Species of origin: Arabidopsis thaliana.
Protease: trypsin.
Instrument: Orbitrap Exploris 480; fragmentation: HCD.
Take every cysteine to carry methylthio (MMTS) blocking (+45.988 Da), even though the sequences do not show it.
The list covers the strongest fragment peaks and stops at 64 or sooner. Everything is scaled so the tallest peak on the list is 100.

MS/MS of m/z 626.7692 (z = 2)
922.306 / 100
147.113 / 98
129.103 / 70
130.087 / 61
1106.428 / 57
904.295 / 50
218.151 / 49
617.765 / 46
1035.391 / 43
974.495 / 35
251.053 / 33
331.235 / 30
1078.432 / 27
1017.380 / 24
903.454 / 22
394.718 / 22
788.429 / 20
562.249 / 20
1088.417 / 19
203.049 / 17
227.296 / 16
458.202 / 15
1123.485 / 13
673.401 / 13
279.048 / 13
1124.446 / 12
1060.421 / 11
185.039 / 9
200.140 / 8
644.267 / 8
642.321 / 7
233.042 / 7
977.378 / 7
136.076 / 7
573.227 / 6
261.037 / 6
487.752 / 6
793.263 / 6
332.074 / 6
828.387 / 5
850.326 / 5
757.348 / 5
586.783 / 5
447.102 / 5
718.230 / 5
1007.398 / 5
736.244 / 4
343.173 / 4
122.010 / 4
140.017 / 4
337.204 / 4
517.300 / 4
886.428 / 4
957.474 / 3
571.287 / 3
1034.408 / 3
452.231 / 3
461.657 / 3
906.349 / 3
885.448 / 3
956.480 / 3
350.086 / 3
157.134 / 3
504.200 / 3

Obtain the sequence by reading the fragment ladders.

A neutral mass of 1251.524 Da follows from the precursor at m/z 626.7692 with charge 2+.

y ions read from the C-terminal end; the starting point is water plus a proton (19.018):
y1 147.113: +128.095 = K
y2 218.151: +71.038 = A
y3 331.235: +113.084 = L/I
y 517.300: +186.065 = a mass that would fit W, or A + D, or E + G
y 673.401: +156.101 = R
y 788.429: +115.028 = D
y 903.454: +115.025 = D
y 974.495: +71.041 = A
y 1123.485: +148.990 = C(+45.99)
Step from the last y ion to MH+: 129.05 = E

Series: b; read from: N-terminus; start: a proton (1.007):
b2 279.048: +278.041 = a mass that would fit C(+45.99) + E
b3 350.086: +71.038 = A
b 736.244: +386.158 = a stretch that the mass alone does not identify
b 922.306: +186.062 = a mass that would fit W, or A + D, or E + G
b 1035.391: +113.085 = L/I
b 1106.428: +71.037 = A
From the last b ion up to MH+ less water: 128.09 = K

So far the sequence reads ECADDR[186.062 Da]LAK, with masses in place of the unread parts. Leu and Ile weigh the same, so both are written L.

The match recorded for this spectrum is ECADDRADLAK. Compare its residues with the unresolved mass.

186.062: AD, 186.064 by calculation
Its calculated mass is 1251.522 Da, and the precursor gives 1251.524.

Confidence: confident
Peaks accounted for: b8 at 922.306, y1 at 147.113, y1-H2O at 129.103, y1-NH3 at 130.087, b10 at 1106.428, b8-H2O at 904.295, y2 at 218.151, precursor-H2O 2+ at 617.765, b9 at 1035.391, y9 at 974.495, a2 at 251.053, y3 at 331.235, a10 at 1078.432, b9-H2O at 1017.380, y8 at 903.454, y7 2+ at 394.718, y7 at 788.429, y10 2+ at 562.249, b10-H2O at 1088.417, int(ADDR) at 458.202, y10 at 1123.485, y6 at 673.401, b2 at 279.048, y2-H2O at 200.140, b2-H2O at 261.037, y9 2+ at 487.752, b3-H2O at 332.074, b4-H2O at 447.102, b6-H2O at 718.230, a9 at 1007.398, b6 at 736.244, int(DRA) at 343.173, y6 2+ at 337.204, y5 at 517.300, y8-NH3 at 886.428, y9-NH3 at 957.474, y8 2+ at 452.231, b8 2+ at 461.657, y8-H2O at 885.448, y9-H2O at 956.480, b3 at 350.086